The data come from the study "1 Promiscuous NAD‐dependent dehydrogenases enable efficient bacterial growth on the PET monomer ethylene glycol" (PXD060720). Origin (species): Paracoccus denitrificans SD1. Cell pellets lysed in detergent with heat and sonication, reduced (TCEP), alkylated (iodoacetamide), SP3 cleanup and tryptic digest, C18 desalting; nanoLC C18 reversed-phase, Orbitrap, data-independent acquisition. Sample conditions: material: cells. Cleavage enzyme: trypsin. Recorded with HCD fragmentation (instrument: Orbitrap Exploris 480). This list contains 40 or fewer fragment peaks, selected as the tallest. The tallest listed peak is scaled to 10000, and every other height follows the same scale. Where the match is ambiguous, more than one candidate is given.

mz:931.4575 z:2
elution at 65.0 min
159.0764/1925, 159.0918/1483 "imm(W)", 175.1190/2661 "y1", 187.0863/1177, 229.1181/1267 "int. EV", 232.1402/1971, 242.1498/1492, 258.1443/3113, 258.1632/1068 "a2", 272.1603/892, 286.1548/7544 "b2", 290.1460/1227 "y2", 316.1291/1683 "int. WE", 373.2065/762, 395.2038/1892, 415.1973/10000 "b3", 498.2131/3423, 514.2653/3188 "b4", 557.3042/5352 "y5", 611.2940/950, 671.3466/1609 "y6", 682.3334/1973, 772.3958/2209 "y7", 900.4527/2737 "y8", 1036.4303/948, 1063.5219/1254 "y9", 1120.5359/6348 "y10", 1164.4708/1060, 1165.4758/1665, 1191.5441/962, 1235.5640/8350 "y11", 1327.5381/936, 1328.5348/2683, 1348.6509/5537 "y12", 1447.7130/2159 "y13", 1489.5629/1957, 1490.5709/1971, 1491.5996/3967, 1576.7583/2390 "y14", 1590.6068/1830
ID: VWEVIN(deam)GYQTNPGIDR
Certainty: very high, 99%
Could also be: -
Modifications: deamidation on N6
Chemical formula: C83H124N22O27
Precursor error: -0.1 ppm
Protein match: Membrane protein insertase YidC (yidC, A1B0E4)
Observed mass: 1860.900 Da